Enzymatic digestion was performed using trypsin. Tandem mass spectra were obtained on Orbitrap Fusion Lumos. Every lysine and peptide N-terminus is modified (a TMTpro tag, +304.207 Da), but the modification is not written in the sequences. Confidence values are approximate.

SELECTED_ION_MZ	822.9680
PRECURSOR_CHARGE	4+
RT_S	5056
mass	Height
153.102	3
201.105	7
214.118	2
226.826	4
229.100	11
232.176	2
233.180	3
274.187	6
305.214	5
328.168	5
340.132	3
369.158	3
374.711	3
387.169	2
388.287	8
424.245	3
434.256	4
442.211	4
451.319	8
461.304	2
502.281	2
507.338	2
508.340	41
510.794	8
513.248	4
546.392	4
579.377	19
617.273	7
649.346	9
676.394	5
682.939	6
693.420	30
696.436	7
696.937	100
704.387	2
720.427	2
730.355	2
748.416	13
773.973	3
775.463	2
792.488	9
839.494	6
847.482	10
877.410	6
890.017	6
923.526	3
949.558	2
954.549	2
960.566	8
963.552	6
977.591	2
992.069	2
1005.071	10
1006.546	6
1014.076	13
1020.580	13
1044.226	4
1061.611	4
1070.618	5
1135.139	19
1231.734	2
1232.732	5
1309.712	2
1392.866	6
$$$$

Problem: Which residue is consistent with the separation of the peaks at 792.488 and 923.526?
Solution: Difference 131.038, in line with methionine (M) (residue mass 131.040).

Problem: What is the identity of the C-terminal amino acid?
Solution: Lysine, K.

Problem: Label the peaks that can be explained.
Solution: 451.32 [y1]; 508.34 [y2]; 579.38 [y3]; 693.42 [y4]; 792.49 [y5]; 923.53 [y6]; 1020.58 [y7]; 510.79 [y7 2+]; 434.26 [b1]; 649.35 [b3]; 748.42 [b4]; 847.48 [b5]; 960.57 [b6]; 1392.87 [b7]; 696.94 [b7 2+]; 773.97 [b9 2+]; 839.49 [b10 2+]; 890.02 [b11 2+]; 963.55 [b12 2+]; 1014.08 [b13 2+]; 1070.62 [b14 2+]; 1135.14 [b15 2+]; 676.39 [y4-NH3]; 775.46 [y5-NH3]; 502.28 [y7-NH3 2+]; 954.55 [b12-H2O 2+]; 1005.07 [b13-H2O 2+]; 1061.61 [b14-H2O 2+]; 201.11 [int PM-CO]; 214.12 [int NV]; 229.10 [int PM]; 328.17 [int PMV]; 387.17 [int PGMT]; 442.21 [int PMVN]; 513.25 [int PMVNA]; 546.39 [int LK]; 305.21 [whole tag]

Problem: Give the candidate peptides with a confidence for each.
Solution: ETNVVLKPGMTFTIEPMVNAGK
Certainty: confident

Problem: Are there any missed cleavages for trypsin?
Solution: No.

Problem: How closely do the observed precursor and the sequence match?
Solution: By calculation the m/z is 822.9684, which means an error of -0.4 ppm.

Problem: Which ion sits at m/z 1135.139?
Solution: m/z 1135.139 is assigned as b15 2+, that is, the first 15 residues (ETNVVLKPGMTFTIE), charge 2+.